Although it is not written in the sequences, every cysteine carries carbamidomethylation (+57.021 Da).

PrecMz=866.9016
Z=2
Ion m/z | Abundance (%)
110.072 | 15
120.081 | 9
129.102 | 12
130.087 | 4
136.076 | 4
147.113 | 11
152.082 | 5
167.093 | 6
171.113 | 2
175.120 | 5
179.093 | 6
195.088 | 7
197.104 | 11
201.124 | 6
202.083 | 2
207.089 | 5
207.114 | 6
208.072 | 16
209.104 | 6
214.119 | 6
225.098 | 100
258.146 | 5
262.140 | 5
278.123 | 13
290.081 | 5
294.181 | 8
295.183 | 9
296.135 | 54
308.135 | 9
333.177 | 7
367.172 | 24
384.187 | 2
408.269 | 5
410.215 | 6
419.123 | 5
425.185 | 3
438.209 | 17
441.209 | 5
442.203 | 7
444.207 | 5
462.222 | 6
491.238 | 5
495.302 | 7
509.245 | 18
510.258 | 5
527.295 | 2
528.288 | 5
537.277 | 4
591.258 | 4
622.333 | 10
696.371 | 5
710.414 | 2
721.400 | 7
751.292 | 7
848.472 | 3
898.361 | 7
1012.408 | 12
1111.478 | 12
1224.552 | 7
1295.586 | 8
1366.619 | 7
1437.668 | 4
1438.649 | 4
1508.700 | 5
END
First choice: SHAAAALVNFCEEADK
Confidence: confident, 99%
Formula: C73H113N21O26S
Monoisotopic mass: 1731.7886 Da
Precursor error: +0.0 ppm
Share of listed intensity explained: 73%
Taxon: Neurospora crassa
Measured neutral mass: 1731.789 Da
Peak labels: 225.098 (b2+), 296.135 (b3+), 367.172 (b4+), 509.245 (b6+), 438.209 (b5+), 110.072 (imm H), 278.123 (b3-H2O+), 1111.478 (y9+), 1012.408 (y8+), 129.102 (y1-H2O+), 197.104 (a2+), 147.113 (y1+), 622.333 (b7+), 120.081 (imm F), 1295.586 (y11+), 1366.619 (y12+), 333.177 (y3+), 751.292 (y6+), 898.361 (y7+), 721.400 (b8+), 1224.552 (y10+), 209.104 (internal HA), 462.222 (y4+), 410.215 (a5+), 214.119 (internal VN), 207.089 (b2-H2O+), 419.123 (internal CEE), 491.238 (b6-H2O+), 290.081 (internal CE), 1508.700 (y14+), 444.207 (y4-H2O+), 262.140 (y2+), 130.087 (y1-NH3+), 591.258 (y5+), 1437.668 (y13+)

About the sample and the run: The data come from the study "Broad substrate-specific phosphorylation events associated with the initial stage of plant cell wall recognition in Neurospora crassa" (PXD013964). The biological source of the sample is Neurospora crassa. Sample conditions: strain: FGSC 2489; genotype: wild type; medium: Vogel's salts, pre-grown on 2% sucrose; treatment: glucomannodextrins; dose: 2 mM; time: 2 minute. Proteolysis was carried out with trypsin. Mass spectrometer: Q Exactive.